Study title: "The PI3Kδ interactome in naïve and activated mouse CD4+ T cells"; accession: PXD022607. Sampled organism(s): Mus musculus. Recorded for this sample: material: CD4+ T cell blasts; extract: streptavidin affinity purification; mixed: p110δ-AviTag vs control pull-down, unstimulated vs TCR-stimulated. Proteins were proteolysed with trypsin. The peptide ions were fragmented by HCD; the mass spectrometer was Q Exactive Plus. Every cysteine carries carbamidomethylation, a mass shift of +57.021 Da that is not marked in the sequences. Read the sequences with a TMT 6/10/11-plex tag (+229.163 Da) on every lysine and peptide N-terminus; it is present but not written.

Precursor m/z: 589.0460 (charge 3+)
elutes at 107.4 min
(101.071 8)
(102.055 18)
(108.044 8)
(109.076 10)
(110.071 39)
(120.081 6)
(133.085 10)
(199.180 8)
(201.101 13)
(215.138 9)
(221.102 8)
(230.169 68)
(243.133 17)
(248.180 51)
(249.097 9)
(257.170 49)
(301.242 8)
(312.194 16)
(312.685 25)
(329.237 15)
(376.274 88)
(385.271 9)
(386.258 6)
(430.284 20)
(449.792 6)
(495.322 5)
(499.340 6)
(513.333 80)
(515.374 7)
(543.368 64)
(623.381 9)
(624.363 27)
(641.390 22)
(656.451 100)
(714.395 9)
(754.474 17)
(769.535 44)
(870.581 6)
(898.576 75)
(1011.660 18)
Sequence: VTLILELLQHK (very strong)
Molecular formula: C77[13C]8H147N17[15N]2O20
Bond coverage: 10 of 10
Precursor neutral mass: 1764.116 Da
Fragment matches:
101.071 Q immonium
102.055 E immonium
110.071 H immonium
215.138 internal-TL
230.169 intact tag
243.133 internal-LE
257.170 y2++
301.242 a1
312.685 y3-NH3++
329.237 b1
376.274 y1
430.284 b2
495.322 y2-H2O
513.333 y2
515.374 a3
543.368 b3
623.381 y3-H2O
624.363 y3-NH3
641.390 y3
656.451 b4
754.474 y4
769.535 b5
870.581 a6
898.576 b6
1011.660 b7